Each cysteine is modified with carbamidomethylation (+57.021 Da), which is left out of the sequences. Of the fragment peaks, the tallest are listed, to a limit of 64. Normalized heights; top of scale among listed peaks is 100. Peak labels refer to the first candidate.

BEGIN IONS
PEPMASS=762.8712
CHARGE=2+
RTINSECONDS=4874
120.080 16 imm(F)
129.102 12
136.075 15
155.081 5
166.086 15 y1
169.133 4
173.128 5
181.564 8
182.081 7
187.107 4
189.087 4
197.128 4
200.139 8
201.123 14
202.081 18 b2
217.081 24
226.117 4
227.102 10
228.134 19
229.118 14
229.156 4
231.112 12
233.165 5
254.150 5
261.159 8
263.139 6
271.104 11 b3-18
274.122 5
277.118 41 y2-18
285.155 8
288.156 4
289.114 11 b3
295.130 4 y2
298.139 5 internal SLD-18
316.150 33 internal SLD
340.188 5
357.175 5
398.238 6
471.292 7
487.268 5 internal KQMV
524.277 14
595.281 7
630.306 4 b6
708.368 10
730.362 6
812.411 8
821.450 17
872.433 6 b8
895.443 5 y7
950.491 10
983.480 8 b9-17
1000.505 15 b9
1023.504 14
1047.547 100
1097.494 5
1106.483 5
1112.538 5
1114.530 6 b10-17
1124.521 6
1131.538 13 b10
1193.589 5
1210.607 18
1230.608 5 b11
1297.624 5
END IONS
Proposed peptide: SNSLDLNKQMVEF
Conf.: confident, 99%
Chemical formula: C65H105N17O23S
Calculated monoisotopic mass: 1523.7290 Da
Precursor error: -0.8 ppm
Share of listed intensity explained: 32%
Bond coverage: 8 of 12
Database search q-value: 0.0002
Protein: Transcription termination factor 1, mitochondrial (MTERF1, Q99551)
Protein's organism: Homo sapiens

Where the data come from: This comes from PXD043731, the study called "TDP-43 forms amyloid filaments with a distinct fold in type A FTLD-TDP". The sample was prepared from Homo sapiens. The peptides come from proteins digested with chymotrypsin. Instrument = Orbitrap Eclipse; fragmentation = HCD.